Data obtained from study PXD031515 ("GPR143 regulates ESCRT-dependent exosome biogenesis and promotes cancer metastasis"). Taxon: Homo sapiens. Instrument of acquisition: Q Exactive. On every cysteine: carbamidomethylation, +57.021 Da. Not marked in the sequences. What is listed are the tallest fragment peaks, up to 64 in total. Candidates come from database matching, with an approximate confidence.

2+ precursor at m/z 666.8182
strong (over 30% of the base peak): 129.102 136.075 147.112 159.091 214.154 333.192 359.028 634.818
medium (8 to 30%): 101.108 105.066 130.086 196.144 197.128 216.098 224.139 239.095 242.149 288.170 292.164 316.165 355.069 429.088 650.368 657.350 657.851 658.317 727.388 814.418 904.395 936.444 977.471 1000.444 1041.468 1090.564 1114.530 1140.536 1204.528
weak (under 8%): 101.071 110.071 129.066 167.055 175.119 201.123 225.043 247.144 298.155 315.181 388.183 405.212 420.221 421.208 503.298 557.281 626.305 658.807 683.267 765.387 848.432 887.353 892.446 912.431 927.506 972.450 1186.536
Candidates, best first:
1. KYEM(ox)DFGIWK, probability 99%
Chemical formula: C63H89N13O17S; Theoretical neutral mass: 1331.6220 Da; Mass error: -0.1 ppm; Intensity explained: 55%; Cleavages seen: 9 of 9; Source protein: Nuclear pore complex protein Nup107 (NUP107, P57740); Residues: 794-803; Protein's organism: Homo sapiens; Neutral mass: 1331.622 Da; Residues whose order the peaks leave open: none
Ion assignments:
* 101.108 = a(1)
* 129.102 = y(1)-18
* 130.086 = y(1)-17
* 136.075 = imm. Y
* 147.112 = y(1)
* 159.091 = imm. W
* 292.164 = b(2)
* 315.181 = y(2)-18
* 316.165 = y(2)-17
* 333.192 = y(2)
* 421.208 = b(3)
* 503.298 = y(4)
* 634.818 = p-64^2
* 650.368 = y(5)
* 683.267 = b(5)
* 765.387 = y(6)
* 848.432 = y(7)-64
* 887.353 = b(7)
* 912.431 = y(7)
* 936.444 = b(8)-64
* 972.450 = a(8)
* 977.471 = y(8)-64
* 1000.444 = b(8)
* 1041.468 = y(8)
* 1140.536 = y(9)-64
* 1186.536 = b(9)
* 1204.528 = y(9)